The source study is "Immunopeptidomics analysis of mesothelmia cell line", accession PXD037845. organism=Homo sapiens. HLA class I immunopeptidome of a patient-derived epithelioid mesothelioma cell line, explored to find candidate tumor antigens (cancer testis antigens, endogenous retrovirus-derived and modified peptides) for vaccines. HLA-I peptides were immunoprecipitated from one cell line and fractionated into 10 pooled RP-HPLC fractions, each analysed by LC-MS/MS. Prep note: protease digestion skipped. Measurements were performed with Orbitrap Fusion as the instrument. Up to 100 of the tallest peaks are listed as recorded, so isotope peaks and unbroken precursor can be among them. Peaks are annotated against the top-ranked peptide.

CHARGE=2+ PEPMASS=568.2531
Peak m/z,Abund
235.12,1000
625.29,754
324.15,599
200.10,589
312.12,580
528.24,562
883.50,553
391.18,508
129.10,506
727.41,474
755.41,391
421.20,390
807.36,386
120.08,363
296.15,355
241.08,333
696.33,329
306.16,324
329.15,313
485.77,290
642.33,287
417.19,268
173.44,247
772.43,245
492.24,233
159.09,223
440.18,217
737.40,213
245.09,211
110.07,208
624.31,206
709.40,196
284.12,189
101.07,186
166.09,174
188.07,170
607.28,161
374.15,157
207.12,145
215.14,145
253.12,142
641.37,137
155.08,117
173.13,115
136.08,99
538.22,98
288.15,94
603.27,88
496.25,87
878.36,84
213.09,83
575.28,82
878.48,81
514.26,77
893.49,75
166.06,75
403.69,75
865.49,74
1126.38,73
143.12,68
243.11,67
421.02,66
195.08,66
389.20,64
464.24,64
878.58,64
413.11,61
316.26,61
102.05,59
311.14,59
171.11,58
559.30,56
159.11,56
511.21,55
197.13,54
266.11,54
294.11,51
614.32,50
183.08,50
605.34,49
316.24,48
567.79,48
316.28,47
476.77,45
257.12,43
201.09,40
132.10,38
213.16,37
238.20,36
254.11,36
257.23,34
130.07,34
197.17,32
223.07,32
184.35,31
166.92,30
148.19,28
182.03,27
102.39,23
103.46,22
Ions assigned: 391.18 [y_2]; 528.24 [y_3]; 625.29 [y_4]; 696.33 [y_5]; 241.08 [b_2]; 312.12 [b_3]; 440.18 [b_4]; 511.21 [b_5]; 607.28 [y_4-H2O]; 807.36 [y_6-NH3]; 223.07 [b_2-H2O]; 294.11 [b_3-H2O]; 213.09 [a_2]; 284.12 [a_3]; 306.16 [int(APH)]; 311.14 [int(EAQ-H2O)]; 329.15 [int(EAQ)]; 421.20 [int(PHW)]; 492.24 [int(APHW)]; 101.07 [imm(Q)]; 102.05 [imm(E)]; 110.07 [imm(H)]; 159.09 [imm(W)]
Leading candidate: [-17.0265]-QEAQAPHWW
Estimated confidence: 99%
Theoretical neutral mass: 1134.4883 Da
Mass error: +3.0 ppm
Intensity explained: 36%
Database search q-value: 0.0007
From protein: Large ribosomal subunit protein mL38 (MRPL38, Q96DV4)
Position in protein: 63-71
Order taken from the database: Q1-E2